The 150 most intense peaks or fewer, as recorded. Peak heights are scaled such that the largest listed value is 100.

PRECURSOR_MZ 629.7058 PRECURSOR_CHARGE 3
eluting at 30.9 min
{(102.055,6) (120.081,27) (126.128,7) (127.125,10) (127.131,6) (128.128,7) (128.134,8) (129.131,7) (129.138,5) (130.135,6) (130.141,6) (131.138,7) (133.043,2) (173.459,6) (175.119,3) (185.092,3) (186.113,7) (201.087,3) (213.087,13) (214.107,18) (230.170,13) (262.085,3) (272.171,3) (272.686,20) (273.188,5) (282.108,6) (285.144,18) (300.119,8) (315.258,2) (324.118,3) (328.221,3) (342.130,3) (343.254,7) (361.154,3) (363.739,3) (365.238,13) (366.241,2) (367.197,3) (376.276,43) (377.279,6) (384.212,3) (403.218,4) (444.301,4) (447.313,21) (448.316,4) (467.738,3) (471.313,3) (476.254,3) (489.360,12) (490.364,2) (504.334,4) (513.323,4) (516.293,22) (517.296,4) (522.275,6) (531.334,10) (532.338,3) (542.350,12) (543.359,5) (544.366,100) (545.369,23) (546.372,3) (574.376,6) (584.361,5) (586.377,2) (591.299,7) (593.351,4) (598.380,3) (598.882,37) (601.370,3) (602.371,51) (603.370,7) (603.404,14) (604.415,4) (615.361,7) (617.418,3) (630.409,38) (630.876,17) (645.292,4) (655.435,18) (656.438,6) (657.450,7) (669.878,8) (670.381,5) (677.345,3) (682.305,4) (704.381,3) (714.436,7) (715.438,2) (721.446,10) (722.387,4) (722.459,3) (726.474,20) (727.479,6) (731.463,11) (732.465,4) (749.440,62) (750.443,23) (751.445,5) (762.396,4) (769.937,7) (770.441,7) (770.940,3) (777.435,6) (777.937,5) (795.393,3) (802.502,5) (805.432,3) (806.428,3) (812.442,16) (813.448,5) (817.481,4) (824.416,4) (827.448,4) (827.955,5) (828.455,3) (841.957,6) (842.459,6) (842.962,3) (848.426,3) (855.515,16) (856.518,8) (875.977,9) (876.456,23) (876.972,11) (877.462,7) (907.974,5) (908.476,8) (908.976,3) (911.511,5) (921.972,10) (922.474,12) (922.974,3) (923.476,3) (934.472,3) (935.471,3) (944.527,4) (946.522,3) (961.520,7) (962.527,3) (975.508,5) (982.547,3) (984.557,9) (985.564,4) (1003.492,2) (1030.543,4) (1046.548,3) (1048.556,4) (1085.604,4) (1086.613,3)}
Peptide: (+229.16)-IQALAEETAQNLK(+229.16)
Chance of being right: 99%
Modifications: a TMT 6/10/11-plex tag on the N-terminus and a TMT 6/10/11-plex tag on K13
Elemental formula: C77[13C]8H145N19[15N]2O26
Calculated mass: 1886.0879 Da
Precursor mass error: +4.1 ppm
Matched intensity: 24%
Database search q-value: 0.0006
Protein match: Exocyst complex component 8 (EXOC8, Q8IYI6)
Protein's organism: Homo sapiens
Precursor neutral mass: 1886.096 Da
Residues whose order the peaks leave open: none
Marked peaks: 102.055 (Imm-E); 126.128 (reporter ion); 127.125 (reporter ion); 127.131 (reporter ion); 128.128 (reporter ion); 128.134 (reporter ion); 129.131 (reporter ion); 129.138 (reporter ion); 130.135 (reporter ion); 130.141 (reporter ion); 131.138 (reporter ion); 230.170 (intact tag); 315.258 (a1); 343.254 (b1); 376.276 (y1); 377.279 (y1 isotope); 471.313 (b2); 489.360 (y2); 490.364 (y2 isotope); 542.350 (b3); 586.377 (y3-NH3); 603.404 (y3); 655.435 (b4); 656.438 (b4 isotope); 714.436 (y4-NH3); 715.438 (y4-NH3 isotope); 726.474 (b5); 727.479 (b5 isotope); 731.463 (y4); 732.465 (y4 isotope); 802.502 (y5); 855.515 (b6); 856.518 (b6 isotope); 984.557 (b7); 985.564 (b7 isotope); 1085.604 (b8); 1086.613 (b8 isotope)

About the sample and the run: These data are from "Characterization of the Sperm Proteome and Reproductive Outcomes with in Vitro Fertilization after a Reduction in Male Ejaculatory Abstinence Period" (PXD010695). Sample: Homo sapiens. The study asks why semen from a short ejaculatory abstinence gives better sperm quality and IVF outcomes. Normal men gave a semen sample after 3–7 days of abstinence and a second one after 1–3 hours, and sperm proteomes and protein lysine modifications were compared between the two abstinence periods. Conditions of this sample: material: sperm from semen; clinical group: normal. The protein sample was treated with trypsin for digestion. Precursors were fragmented using HCD; instrument: Orbitrap Fusion.